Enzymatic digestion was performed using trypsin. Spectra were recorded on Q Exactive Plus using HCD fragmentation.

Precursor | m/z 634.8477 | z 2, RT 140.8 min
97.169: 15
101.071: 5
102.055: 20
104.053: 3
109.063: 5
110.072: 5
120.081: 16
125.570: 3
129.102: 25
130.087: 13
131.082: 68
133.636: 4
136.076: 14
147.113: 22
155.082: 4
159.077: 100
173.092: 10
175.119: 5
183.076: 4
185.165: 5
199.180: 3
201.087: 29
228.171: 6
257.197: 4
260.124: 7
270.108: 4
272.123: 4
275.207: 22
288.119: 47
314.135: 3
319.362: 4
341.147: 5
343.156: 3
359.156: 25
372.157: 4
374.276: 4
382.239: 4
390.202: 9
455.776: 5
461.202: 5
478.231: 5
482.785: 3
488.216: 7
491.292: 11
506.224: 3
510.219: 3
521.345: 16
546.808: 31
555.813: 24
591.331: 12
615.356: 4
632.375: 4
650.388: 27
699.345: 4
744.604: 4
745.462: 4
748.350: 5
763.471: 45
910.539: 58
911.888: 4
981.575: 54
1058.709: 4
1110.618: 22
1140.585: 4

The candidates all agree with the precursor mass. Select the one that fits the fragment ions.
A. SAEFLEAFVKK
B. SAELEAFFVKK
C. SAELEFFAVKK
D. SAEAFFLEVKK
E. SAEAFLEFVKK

E

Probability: 99%
Peak assignments:
ion	m/z
b2	159.077
a2	131.082
y7	910.539
y8	981.575
b3	288.119
y6	763.471
y9-H2O++	546.808
internal AE	201.087
y5	650.388
y1-H2O	129.102
b4	359.156
y9++	555.813
y9	1110.618
y1	147.113
y2	275.207
imm E	102.055
y4	521.345
imm F	120.081
y1-NH3	130.087
y10++	591.331
y8++	491.292
internal AE-CO	173.092
internal FLE	390.202
b5-H2O	488.216
a3	260.124
internal VK	228.171
b7	748.350
b4-H2O	341.147
y7++	455.776
a5	478.231
y6-H2O	745.462
b3-H2O	270.108
y2-H2O	257.197
y6++	382.239
y3	374.276
y5-H2O	632.375
internal AE-H2O	183.076
internal AEA	272.123
b5	506.224